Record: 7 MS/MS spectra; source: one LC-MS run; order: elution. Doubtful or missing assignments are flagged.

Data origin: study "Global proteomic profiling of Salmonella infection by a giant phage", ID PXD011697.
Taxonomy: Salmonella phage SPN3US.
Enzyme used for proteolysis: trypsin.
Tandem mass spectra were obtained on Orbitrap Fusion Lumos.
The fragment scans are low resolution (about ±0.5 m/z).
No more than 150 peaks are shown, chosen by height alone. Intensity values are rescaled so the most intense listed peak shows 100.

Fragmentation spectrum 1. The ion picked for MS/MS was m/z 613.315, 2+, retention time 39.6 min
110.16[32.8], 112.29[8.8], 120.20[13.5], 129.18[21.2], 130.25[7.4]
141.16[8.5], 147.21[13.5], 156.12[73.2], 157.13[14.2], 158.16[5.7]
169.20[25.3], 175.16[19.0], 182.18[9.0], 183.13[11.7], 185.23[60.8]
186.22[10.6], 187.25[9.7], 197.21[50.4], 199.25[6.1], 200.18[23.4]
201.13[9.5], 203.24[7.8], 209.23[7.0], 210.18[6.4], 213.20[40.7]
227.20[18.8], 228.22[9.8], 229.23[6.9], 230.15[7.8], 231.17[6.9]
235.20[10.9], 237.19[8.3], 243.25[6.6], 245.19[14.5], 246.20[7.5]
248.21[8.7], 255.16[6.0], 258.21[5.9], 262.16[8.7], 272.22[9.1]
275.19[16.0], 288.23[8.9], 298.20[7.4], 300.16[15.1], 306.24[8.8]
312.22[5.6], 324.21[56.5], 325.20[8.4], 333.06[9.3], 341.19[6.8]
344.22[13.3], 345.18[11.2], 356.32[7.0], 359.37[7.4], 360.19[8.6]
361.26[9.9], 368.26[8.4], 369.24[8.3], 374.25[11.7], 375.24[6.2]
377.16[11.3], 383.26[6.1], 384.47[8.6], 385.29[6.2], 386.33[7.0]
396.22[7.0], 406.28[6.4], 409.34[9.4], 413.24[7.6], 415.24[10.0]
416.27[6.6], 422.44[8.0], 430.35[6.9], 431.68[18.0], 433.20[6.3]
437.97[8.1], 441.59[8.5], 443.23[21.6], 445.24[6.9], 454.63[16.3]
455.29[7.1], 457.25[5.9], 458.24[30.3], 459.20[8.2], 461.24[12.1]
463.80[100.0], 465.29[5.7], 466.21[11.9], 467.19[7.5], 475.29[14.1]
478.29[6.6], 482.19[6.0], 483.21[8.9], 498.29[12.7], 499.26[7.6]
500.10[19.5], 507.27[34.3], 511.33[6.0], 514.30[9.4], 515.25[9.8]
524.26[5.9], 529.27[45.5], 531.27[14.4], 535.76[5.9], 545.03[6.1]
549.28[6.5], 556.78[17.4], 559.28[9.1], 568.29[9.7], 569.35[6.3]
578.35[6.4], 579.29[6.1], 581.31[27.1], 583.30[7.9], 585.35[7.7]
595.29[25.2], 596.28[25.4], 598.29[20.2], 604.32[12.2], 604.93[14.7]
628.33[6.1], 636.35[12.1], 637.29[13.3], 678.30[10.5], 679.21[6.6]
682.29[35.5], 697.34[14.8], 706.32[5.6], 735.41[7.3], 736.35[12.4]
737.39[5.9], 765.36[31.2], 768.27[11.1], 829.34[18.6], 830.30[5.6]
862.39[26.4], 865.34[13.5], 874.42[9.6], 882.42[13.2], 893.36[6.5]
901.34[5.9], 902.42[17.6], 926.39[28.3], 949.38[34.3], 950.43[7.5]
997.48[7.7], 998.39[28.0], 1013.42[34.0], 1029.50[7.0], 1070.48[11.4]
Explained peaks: y8²⁺ at 463.80, a2 at 185.23, b2 at 213.20, y6 at 682.29, y9²⁺ at 507.27, y9 at 1013.42, y8 at 926.39, y5 at 581.31, y1 at 175.16, y7 at 829.34, y10²⁺ at 556.78, b3 at 300.16, b8 at 865.34, parent-H2O²⁺ at 604.32, y7²⁺ at 415.24, y3 at 361.26, a3 at 272.22, y2 at 262.16, y4 at 524.26, y7 iso1 at 830.30
Best candidate: IVSPM(ox)TGYVSR
Confidence in the match: secure
Explained intensity: 24%
Neutral mass: 1224.615 Da

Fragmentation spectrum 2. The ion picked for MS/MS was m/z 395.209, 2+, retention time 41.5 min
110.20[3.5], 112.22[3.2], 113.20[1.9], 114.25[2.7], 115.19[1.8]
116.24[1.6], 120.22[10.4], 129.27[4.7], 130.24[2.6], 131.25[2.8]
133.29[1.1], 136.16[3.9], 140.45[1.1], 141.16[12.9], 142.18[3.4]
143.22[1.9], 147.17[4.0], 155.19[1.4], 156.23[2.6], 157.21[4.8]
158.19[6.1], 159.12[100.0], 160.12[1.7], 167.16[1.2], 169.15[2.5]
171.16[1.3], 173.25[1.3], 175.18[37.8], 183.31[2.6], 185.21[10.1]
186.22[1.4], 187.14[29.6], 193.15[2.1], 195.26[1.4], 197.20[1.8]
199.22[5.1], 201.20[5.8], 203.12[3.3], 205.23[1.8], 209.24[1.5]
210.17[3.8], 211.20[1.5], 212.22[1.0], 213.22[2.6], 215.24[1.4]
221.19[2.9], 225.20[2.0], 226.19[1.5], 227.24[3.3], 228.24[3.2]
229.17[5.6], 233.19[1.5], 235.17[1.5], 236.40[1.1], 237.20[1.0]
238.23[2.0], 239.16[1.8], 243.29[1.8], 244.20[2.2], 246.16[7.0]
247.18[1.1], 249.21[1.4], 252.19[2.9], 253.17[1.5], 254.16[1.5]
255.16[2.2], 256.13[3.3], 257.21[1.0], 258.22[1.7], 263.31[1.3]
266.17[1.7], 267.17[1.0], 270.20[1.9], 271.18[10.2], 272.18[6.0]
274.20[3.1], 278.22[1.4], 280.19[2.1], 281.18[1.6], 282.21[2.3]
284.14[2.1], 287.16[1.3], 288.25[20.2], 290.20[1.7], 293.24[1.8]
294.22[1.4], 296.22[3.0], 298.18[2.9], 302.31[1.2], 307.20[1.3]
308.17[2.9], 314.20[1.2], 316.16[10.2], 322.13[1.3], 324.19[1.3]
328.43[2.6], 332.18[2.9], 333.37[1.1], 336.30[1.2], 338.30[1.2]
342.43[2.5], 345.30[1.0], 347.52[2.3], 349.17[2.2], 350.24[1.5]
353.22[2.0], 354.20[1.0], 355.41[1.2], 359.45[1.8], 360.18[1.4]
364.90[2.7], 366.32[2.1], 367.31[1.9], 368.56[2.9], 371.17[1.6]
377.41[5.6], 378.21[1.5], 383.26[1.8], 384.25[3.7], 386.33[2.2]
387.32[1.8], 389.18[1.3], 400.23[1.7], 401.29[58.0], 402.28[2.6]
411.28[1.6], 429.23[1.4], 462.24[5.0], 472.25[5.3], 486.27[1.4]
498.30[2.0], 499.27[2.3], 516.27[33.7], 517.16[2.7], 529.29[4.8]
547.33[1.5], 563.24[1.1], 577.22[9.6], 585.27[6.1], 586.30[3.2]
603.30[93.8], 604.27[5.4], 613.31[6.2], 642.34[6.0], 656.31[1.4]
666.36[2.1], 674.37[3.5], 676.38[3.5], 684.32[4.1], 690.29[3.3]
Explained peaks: a2 at 159.12, y5 at 603.30, y3 at 401.29, y1 at 175.18, y4 at 516.27, b2 at 187.14, y2 at 288.25, y2-NH3 at 271.18, a3 at 246.16, y5 iso1 at 604.27, y3-NH3 at 384.25, y6 at 674.37, b3-H2O at 256.13, b3 at 274.20, y4 iso1 at 517.16, y3 iso1 at 402.28, b2-H2O at 169.15, y4-NH3 at 499.27, y4-H2O at 498.30
Best candidate: DASDLLR
Confidence in the match: probable
Explained intensity: 55%
Neutral mass: 788.403 Da

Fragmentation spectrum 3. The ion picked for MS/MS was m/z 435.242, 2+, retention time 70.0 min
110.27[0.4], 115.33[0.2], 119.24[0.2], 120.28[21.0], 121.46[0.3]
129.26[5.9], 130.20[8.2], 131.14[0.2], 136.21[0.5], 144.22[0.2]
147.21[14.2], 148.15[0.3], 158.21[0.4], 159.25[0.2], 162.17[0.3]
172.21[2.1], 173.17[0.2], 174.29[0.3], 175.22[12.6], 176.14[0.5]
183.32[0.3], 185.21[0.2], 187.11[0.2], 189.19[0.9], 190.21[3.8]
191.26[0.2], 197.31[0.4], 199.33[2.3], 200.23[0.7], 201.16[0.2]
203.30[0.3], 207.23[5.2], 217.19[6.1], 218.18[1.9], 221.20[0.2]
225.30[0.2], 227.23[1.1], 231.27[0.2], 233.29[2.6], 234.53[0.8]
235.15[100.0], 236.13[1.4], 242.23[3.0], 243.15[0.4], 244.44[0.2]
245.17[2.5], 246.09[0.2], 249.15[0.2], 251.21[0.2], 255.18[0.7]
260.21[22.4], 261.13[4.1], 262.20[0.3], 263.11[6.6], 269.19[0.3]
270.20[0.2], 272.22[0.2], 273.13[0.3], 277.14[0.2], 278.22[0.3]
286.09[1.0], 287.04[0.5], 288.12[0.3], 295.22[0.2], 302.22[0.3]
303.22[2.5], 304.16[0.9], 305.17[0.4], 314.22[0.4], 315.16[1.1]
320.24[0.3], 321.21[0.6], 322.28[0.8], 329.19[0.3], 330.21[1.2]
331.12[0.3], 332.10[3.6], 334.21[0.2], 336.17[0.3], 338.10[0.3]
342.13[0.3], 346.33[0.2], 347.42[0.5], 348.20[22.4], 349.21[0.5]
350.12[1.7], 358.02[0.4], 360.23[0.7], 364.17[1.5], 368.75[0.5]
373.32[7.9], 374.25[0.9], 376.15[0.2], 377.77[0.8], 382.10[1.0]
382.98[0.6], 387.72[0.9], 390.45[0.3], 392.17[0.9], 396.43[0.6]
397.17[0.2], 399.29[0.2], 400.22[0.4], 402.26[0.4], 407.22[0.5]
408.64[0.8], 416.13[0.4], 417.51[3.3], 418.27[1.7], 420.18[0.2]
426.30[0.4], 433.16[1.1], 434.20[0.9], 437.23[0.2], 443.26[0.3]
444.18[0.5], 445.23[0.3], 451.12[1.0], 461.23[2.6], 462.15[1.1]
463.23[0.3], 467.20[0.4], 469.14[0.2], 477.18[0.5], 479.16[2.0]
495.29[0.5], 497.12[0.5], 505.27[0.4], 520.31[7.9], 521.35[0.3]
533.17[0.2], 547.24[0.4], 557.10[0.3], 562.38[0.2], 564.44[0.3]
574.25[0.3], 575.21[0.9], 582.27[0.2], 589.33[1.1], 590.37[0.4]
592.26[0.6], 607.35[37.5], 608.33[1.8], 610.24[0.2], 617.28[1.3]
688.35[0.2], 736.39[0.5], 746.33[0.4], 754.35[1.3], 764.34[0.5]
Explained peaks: a2 at 235.15, y5 at 607.35, y2 at 260.21, immonium F at 120.28, y1 at 147.21, y1-NH3 at 130.20, y3 at 373.32, y4 at 520.31, b2 at 263.11, y1-H2O at 129.26, b3-H2O at 332.10, y2-H2O at 242.23, b2-H2O at 245.17, b4-H2O at 479.16, y5 iso1 at 608.33, y3 iso1 at 374.25, y4 iso1 at 521.35
Best candidate: DFSFIIK
Confidence in the match: probable
Explained intensity: 65%
Neutral mass: 868.469 Da

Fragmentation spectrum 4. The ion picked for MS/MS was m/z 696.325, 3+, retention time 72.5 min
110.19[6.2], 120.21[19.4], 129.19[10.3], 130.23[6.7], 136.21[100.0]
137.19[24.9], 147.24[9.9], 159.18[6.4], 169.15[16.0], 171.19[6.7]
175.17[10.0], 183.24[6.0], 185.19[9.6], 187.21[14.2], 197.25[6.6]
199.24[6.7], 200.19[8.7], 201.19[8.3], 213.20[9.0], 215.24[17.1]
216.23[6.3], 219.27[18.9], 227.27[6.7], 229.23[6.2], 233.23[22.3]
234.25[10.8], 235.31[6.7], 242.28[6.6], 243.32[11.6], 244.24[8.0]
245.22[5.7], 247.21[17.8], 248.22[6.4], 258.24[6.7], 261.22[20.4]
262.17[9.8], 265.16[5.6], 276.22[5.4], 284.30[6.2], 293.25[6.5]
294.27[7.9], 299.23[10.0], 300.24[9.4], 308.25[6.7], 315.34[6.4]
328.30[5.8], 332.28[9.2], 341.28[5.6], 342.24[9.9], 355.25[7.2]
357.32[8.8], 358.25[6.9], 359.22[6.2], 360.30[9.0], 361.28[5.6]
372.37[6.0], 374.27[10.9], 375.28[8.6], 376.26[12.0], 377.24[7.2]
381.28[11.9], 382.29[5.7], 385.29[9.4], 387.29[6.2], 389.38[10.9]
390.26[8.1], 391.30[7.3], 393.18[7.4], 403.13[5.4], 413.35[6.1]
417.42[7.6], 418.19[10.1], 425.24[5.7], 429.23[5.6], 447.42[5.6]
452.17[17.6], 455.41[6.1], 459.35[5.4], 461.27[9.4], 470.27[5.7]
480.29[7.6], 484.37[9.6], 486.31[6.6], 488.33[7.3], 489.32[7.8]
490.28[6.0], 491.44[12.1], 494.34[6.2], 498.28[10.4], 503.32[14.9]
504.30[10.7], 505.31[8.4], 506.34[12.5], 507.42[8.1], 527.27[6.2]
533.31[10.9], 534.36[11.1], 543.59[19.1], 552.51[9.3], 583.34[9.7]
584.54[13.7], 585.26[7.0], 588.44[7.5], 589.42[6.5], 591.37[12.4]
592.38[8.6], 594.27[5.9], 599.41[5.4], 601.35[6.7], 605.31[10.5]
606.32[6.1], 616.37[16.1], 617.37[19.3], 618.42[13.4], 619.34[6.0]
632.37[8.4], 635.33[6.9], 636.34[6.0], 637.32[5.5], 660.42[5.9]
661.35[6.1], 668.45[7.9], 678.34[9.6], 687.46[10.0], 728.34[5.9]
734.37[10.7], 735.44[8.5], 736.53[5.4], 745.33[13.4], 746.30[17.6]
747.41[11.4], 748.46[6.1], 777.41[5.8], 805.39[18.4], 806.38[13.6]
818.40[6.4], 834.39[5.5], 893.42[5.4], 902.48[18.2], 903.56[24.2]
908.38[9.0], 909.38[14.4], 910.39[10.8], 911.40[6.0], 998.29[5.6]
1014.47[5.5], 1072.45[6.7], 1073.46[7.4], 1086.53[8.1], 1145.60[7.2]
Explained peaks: no ion series assigned
Best candidate: none found
Neutral mass: 2085.953 Da

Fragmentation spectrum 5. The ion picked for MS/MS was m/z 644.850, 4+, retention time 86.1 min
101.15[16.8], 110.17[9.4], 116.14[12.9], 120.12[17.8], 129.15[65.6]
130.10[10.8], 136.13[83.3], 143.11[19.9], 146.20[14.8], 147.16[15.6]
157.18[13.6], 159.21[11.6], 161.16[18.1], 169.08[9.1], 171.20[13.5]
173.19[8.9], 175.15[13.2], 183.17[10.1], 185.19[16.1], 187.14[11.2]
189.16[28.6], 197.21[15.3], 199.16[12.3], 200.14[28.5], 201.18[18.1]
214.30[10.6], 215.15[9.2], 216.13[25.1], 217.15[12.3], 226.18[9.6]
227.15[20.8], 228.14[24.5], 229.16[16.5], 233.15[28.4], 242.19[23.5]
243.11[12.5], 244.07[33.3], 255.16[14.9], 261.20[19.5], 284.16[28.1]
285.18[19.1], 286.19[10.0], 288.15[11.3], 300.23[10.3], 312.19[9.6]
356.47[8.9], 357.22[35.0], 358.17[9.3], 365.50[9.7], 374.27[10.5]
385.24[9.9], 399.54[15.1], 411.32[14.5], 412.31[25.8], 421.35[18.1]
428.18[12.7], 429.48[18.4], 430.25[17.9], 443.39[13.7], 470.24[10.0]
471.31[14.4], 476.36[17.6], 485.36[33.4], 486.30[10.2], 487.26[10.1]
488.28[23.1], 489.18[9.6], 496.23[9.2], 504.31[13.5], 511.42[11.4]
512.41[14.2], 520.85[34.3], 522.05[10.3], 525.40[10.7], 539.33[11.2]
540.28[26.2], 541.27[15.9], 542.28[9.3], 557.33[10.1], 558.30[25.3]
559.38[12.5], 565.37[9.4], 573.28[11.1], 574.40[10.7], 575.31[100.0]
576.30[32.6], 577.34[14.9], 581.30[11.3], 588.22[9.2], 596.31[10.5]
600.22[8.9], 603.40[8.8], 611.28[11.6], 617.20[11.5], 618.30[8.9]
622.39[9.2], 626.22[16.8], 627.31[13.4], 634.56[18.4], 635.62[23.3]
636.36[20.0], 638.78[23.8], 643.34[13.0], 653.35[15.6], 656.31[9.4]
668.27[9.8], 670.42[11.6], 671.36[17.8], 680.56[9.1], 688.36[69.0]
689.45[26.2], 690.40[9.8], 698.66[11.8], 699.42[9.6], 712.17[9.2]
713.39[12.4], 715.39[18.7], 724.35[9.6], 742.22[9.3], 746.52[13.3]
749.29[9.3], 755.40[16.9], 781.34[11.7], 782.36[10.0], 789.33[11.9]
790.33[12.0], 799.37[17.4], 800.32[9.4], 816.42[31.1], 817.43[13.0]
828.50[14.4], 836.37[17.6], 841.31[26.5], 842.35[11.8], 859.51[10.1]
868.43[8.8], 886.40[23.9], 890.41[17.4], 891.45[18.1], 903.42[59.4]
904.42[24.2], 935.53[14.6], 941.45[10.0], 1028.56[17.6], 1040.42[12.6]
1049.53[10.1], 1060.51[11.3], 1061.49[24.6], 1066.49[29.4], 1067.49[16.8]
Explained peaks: no ion series assigned
Best candidate: no confident match
Neutral mass: 2575.371 Da

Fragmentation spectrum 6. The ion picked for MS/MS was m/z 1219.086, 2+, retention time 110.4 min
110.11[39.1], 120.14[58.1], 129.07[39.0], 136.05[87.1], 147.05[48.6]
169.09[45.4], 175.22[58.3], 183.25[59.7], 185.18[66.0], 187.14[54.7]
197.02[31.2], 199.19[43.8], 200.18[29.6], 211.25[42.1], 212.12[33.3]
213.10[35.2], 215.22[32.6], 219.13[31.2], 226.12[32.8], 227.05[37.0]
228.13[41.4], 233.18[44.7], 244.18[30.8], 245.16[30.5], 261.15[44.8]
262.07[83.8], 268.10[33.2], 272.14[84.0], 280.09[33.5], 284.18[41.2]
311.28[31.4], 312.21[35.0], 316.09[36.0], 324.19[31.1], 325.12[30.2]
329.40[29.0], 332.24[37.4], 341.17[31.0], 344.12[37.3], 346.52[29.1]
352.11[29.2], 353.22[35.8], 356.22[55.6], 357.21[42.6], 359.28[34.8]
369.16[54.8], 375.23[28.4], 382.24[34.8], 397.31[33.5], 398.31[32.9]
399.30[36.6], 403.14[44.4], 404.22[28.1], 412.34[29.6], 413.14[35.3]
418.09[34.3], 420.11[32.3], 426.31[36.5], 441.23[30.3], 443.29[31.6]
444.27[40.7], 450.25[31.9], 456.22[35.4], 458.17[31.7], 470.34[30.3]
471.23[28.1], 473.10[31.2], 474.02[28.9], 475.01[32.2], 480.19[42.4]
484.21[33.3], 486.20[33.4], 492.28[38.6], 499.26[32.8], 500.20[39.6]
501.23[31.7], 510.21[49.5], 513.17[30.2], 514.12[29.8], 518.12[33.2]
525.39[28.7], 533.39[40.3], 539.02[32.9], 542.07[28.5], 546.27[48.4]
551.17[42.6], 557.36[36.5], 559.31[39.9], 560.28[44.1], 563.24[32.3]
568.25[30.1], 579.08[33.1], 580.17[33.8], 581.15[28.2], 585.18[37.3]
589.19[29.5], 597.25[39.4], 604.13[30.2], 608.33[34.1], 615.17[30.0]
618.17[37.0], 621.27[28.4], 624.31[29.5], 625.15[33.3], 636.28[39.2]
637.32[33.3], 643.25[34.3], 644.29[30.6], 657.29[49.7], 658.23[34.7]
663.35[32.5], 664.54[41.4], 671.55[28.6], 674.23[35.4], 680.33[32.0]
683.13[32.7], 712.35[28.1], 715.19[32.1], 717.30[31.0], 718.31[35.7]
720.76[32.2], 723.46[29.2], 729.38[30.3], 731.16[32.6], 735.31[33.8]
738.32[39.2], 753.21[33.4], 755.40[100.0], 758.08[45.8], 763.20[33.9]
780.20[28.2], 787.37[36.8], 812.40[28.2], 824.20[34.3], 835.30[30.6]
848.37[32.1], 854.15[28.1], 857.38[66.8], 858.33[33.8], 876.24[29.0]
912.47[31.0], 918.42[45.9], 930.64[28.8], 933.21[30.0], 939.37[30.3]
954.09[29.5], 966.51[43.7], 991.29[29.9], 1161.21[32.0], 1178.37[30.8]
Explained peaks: no ion series assigned
Best candidate: no reliable match
Neutral mass: 2436.157 Da

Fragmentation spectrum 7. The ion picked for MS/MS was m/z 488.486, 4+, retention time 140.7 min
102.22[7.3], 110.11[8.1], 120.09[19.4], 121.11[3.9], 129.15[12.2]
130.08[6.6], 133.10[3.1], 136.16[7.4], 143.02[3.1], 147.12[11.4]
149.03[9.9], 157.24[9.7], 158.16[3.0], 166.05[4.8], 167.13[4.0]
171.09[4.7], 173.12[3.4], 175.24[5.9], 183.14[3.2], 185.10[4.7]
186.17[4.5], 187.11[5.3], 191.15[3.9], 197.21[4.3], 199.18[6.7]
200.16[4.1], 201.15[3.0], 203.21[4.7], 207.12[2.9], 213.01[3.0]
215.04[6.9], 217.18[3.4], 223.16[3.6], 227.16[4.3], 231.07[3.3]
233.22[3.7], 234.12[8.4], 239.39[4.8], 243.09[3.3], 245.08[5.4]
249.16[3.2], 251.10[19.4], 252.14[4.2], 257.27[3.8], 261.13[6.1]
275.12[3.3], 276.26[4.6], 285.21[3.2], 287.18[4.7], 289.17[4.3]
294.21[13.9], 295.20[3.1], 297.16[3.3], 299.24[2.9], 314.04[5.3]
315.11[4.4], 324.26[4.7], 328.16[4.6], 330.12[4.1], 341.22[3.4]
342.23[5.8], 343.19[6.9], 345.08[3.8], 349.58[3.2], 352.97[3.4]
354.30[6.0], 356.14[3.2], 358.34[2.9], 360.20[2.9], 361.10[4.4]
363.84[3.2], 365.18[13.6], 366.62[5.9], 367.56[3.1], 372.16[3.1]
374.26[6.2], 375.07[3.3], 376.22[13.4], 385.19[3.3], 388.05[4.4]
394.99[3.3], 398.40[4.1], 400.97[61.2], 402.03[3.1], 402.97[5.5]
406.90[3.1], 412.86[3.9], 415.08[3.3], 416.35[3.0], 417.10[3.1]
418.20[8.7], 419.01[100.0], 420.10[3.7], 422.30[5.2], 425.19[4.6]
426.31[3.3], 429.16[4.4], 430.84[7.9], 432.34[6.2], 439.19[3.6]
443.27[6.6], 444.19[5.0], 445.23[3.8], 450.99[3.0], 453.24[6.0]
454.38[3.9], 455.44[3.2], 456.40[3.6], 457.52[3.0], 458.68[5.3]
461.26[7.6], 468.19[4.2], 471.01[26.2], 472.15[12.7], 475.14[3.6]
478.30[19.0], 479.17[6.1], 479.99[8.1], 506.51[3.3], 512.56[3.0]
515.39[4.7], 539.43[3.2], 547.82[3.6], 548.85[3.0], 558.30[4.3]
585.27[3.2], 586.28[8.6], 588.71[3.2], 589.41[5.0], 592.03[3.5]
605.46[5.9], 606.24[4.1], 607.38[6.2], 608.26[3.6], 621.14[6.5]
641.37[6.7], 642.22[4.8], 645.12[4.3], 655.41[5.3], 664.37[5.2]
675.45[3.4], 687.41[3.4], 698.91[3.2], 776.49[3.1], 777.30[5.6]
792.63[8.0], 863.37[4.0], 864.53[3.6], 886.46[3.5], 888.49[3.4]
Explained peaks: no ion series assigned
Best candidate: unassigned
Neutral mass: 1949.915 Da